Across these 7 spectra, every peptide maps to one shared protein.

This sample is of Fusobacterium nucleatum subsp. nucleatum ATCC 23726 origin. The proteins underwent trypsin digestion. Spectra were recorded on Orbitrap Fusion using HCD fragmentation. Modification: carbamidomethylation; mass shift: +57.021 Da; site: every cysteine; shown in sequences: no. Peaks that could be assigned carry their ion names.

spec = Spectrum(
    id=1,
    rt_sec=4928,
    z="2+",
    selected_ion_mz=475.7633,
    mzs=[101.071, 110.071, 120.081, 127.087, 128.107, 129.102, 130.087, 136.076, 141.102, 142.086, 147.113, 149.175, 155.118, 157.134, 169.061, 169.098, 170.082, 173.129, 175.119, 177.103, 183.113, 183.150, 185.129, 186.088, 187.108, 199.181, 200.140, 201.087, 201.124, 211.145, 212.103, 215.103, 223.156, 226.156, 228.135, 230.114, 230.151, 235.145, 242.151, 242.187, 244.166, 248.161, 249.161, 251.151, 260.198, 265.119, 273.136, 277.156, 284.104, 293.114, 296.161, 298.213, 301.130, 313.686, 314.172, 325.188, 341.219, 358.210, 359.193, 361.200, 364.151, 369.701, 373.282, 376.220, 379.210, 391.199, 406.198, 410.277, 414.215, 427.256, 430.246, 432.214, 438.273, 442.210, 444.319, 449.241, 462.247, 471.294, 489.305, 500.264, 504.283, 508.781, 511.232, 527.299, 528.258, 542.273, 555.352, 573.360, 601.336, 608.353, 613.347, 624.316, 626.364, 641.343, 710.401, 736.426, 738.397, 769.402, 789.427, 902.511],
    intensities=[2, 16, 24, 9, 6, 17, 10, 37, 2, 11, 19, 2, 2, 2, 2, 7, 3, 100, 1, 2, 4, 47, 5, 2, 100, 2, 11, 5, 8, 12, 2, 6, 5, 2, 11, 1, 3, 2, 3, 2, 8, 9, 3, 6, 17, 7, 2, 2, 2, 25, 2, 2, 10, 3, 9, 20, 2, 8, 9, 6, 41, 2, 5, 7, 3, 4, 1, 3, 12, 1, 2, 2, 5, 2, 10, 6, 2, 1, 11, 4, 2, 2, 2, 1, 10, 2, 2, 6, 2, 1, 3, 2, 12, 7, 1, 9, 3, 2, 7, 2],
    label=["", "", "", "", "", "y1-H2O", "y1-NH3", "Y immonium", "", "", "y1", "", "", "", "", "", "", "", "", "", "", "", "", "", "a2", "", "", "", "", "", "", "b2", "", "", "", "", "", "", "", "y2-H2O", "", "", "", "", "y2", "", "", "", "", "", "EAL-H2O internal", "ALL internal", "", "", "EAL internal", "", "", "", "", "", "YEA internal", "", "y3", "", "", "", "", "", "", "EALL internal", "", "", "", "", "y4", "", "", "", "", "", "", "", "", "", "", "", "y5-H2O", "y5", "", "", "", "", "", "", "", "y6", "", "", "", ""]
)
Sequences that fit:
* DVYEALLK (confidence 0.99)
Probably co-isolated: SLPINLYHIQTK (3+, m/z 476.27): b2 201.124, y2 248.161, y3 376.220, y4 489.305, y5 626.364, y6 789.427, y7 902.511

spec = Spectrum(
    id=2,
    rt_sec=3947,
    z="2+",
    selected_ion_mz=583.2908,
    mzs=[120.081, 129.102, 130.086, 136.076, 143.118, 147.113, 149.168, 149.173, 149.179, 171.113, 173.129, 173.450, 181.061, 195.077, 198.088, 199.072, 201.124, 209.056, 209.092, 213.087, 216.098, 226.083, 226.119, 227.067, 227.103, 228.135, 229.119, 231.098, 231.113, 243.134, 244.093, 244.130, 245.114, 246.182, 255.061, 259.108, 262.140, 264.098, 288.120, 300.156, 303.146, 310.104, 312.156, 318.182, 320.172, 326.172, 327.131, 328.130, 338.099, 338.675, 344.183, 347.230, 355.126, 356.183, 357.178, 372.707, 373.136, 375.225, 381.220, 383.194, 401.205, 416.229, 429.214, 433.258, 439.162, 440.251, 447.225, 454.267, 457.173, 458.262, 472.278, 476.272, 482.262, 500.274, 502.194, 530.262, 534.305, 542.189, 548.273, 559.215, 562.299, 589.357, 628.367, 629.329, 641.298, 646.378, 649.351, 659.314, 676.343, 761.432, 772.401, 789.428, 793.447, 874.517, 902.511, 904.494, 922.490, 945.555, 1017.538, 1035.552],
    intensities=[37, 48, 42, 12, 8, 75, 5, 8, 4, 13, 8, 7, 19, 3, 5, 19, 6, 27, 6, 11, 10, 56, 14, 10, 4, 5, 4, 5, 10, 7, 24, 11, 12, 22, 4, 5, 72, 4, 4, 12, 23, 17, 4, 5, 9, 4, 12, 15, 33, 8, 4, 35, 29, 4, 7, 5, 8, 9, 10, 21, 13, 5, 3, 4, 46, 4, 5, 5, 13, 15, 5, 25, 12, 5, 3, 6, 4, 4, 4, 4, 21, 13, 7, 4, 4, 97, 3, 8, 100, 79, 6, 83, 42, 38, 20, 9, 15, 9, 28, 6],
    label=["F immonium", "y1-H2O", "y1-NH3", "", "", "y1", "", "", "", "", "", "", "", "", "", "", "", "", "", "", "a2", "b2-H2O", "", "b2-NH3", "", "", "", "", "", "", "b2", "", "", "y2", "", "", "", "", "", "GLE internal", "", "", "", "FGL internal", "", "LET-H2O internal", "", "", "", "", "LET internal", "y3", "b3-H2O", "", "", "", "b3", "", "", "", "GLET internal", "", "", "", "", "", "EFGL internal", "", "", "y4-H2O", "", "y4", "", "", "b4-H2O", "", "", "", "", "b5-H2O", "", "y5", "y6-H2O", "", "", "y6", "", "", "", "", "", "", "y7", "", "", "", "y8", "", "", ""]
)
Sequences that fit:
* ENEFGLETVK (confidence 0.99)
Probably co-isolated: YRIENLIDK (2+, m/z 582.33): y2 262.140, b2 320.172, y3 375.225, b3 433.258, b4 562.299, b5 676.343, b6 789.428, b7 902.511, b8 1017.538

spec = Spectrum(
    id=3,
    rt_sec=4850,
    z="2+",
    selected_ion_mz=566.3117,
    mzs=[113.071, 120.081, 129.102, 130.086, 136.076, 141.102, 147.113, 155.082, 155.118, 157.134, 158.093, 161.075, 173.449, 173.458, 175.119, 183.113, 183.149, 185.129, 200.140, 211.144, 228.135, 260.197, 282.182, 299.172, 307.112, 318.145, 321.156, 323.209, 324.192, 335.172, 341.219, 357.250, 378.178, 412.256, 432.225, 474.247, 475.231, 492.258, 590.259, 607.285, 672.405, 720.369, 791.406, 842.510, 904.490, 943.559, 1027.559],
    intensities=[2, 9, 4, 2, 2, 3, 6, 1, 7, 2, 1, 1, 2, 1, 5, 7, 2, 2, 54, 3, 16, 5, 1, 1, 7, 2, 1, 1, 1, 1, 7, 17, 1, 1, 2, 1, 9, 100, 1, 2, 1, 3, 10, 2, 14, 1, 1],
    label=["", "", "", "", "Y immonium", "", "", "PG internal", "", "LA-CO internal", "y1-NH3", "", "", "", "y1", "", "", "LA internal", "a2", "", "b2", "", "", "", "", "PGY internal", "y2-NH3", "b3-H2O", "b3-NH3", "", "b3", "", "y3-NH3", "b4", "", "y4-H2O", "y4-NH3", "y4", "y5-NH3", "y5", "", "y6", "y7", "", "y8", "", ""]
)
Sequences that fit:
* NILALDPGYR (confidence 0.99)

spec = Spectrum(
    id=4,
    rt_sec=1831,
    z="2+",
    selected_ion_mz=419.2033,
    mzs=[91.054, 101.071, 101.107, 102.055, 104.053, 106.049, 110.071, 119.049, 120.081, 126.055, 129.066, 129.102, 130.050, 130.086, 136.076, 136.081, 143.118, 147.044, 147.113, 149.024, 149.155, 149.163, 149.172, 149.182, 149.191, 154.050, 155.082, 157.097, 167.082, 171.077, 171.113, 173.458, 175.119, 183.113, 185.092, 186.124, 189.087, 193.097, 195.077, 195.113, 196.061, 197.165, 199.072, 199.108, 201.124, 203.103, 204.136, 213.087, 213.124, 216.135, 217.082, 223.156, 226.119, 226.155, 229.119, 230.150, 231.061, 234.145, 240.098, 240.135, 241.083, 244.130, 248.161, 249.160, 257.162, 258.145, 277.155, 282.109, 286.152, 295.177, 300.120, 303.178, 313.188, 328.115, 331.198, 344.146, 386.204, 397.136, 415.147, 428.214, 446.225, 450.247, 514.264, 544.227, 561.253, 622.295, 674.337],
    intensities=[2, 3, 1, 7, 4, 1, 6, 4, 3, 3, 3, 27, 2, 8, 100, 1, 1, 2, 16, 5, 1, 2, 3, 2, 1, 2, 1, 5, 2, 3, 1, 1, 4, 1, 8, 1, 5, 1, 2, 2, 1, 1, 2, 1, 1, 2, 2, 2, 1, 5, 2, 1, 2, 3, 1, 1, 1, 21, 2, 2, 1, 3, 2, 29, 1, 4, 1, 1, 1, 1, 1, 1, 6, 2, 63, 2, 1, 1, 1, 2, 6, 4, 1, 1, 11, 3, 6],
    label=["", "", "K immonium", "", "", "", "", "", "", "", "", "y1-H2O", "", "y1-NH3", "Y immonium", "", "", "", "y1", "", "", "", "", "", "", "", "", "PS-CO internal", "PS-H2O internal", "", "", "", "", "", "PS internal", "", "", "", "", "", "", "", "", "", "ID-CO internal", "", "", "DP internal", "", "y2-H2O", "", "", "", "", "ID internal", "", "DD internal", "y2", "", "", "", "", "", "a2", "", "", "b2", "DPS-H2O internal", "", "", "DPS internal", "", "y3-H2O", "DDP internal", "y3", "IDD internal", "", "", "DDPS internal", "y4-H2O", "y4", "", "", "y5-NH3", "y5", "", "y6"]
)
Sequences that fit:
* YIDDPSK (confidence 0.99)

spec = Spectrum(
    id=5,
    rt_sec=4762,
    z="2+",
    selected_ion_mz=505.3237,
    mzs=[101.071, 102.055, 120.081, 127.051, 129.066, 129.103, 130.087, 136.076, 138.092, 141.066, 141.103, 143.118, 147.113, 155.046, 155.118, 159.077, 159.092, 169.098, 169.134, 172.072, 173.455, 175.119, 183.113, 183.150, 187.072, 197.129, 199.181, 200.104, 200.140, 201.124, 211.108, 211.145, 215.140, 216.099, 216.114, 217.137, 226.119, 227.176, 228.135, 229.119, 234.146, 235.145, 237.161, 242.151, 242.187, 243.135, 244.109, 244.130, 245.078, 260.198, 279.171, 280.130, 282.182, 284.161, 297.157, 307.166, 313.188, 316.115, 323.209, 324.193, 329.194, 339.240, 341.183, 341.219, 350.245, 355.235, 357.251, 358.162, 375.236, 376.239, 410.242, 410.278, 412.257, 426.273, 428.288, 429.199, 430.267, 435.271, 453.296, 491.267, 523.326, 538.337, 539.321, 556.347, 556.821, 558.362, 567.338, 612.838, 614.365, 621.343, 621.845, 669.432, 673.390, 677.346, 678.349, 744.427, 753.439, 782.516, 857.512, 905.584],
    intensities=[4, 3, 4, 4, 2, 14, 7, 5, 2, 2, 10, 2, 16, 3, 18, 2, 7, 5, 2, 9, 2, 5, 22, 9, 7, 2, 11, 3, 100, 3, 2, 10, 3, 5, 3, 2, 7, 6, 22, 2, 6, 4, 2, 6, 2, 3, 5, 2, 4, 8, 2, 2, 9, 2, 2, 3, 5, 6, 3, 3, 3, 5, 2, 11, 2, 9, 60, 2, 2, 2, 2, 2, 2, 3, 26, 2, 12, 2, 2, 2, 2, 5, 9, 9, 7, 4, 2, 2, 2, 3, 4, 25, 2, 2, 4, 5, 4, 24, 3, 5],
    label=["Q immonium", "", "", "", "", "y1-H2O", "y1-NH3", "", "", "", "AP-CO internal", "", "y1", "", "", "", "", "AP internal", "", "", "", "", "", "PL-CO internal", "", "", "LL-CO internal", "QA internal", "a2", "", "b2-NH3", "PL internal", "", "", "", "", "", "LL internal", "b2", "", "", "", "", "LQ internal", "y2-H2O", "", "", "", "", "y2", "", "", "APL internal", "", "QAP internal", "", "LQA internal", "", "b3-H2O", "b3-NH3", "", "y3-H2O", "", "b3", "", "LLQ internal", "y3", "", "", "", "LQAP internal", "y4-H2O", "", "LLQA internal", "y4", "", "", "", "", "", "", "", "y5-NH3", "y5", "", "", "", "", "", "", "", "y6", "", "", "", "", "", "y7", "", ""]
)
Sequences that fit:
* NLLLQAPLK (confidence 0.99)

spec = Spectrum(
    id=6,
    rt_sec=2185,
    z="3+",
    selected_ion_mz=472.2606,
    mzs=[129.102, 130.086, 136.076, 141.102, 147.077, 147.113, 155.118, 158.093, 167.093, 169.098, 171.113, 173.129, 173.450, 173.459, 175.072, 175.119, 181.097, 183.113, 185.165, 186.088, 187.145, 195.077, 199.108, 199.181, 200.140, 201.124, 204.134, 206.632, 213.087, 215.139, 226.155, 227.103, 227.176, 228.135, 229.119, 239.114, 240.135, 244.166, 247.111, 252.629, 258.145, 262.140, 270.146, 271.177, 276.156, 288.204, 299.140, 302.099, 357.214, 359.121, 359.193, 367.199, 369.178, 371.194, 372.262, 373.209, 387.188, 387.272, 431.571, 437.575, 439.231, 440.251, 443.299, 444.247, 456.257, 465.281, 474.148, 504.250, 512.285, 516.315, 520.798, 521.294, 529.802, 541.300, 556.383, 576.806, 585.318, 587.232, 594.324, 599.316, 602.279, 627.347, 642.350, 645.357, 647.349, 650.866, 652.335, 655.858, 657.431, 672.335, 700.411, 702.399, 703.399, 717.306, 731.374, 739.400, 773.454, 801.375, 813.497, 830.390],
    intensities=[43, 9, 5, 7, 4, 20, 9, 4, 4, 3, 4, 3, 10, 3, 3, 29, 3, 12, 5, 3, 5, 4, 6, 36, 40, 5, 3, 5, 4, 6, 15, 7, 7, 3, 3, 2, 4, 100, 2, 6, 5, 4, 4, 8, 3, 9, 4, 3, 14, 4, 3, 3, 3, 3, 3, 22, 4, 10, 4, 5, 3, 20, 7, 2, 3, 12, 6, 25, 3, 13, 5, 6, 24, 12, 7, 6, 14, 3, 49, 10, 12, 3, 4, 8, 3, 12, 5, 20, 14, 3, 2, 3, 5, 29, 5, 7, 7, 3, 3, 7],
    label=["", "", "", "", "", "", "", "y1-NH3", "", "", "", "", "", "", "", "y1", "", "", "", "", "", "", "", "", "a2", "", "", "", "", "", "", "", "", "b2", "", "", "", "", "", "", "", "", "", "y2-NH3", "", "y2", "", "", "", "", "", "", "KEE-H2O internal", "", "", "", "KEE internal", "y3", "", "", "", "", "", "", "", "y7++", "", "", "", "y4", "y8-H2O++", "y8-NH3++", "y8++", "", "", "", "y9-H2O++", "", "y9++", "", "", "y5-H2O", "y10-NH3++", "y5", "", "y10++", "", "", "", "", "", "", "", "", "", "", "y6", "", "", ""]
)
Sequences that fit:
* NLEERKEEVIR (confidence 0.99)

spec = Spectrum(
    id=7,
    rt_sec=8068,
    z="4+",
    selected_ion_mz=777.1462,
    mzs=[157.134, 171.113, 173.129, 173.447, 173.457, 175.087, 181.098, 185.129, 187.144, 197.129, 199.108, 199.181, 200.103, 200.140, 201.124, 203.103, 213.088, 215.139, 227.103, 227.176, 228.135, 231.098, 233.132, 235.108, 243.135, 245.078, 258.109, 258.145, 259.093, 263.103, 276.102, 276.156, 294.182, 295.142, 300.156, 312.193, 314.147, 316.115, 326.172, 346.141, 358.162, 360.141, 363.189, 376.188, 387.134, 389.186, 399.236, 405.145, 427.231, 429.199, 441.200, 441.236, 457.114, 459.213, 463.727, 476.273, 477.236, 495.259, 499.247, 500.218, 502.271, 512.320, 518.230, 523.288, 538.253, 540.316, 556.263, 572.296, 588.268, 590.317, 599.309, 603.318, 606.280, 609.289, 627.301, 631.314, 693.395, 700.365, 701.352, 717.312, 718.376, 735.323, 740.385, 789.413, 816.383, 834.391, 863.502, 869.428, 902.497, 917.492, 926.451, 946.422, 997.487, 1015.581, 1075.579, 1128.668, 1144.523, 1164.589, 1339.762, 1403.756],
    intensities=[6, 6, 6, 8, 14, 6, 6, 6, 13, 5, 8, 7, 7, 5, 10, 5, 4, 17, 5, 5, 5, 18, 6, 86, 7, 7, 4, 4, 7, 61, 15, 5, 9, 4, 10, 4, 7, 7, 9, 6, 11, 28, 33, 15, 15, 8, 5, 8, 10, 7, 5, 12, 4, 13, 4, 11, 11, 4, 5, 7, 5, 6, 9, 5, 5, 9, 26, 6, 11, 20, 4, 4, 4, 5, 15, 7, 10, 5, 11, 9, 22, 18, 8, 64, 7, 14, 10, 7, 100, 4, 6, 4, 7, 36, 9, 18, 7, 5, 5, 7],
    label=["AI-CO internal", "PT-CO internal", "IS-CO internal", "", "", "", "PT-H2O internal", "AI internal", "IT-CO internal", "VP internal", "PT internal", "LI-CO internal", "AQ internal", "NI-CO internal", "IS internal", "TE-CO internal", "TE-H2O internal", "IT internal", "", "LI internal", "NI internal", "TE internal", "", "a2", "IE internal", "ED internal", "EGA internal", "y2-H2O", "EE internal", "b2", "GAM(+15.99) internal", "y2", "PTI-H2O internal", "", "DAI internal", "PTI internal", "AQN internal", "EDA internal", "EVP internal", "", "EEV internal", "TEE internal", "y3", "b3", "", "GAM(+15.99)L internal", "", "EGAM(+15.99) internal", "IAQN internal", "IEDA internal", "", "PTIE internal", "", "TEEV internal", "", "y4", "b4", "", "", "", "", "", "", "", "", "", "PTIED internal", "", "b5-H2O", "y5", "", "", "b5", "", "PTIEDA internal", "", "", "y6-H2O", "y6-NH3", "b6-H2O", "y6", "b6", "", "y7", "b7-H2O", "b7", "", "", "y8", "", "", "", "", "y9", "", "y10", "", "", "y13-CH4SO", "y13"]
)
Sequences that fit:
* DFITEEVPTIEDAIEGAM(+15.99)LIIAQNISEK (confidence 0.99)

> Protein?
Tex-like protein N-terminal domain protein (HMPREF0397_1448, D5RE13).

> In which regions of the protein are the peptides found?
NLEERKEEVIR (63-73), DFITEEVPTIEDAIEGAMLIIAQNISEK (143-170), NLLLQAPLK (307-315), NILALDPGYR (318-327), ENEFGLETVK (606-615), DVYEALLK (616-623), YIDDPSK (686-692).

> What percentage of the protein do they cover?
Out of 722 residues, 83; that is 11%.